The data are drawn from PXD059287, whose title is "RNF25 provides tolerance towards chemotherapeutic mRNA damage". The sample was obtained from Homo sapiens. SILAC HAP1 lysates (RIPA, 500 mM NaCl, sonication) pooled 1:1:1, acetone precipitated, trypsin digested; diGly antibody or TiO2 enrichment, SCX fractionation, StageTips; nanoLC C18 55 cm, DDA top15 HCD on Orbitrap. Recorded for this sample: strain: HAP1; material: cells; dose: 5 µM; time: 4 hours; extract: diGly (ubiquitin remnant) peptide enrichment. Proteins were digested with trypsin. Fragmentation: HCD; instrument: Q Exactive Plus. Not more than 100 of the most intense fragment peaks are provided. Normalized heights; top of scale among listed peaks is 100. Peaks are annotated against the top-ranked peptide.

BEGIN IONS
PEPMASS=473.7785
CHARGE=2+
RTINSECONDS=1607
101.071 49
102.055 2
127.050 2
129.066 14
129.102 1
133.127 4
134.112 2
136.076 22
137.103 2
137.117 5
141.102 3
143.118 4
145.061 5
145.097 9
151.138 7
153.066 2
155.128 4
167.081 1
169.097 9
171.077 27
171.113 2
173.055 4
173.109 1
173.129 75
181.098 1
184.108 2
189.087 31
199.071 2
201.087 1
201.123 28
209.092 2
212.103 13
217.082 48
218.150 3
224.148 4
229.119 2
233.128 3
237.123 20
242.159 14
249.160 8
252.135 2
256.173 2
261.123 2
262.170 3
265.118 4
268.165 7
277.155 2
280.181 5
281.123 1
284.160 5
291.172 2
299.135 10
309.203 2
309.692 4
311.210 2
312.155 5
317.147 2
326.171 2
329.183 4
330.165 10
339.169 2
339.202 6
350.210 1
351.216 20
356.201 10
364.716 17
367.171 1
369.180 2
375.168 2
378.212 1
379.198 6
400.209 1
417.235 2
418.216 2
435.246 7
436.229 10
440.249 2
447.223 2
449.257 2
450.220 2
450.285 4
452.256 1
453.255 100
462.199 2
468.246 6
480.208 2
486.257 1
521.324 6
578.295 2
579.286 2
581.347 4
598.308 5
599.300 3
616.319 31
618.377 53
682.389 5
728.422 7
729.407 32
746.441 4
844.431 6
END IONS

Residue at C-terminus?
Lysine, i.e. K.

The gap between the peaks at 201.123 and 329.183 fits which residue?
That is a gap of 128.060, so it matches glutamine (Q) (residue mass 128.059).

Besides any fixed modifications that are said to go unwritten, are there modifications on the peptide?
Yes, it has a SILAC label on K9.

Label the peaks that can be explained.
101.071 [Q immonium] | 102.055 [E immonium] | 133.127 [y1-H2O] | 134.112 [y1-NH3] | 151.138 [y1] | 173.129 [a2] | 201.123 [b2] | 262.170 [y2-H2O] | 268.165 [int PAV] | 280.181 [y2] | 309.692 [y6 2+] | 312.155 [b3-NH3] | 329.183 [b3] | 339.202 [int LQP] | 351.216 [y3] | 364.716 [y7-H2O 2+] | 450.285 [y4] | 468.246 [int PAVAE] | 521.324 [y5] | 618.377 [y6] | 728.422 [y7-H2O] | 729.407 [y7-NH3] | 746.441 [y7]

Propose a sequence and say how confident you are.
SLQPAVAEK[Label:2H(4)]
Posterior probability: 0.99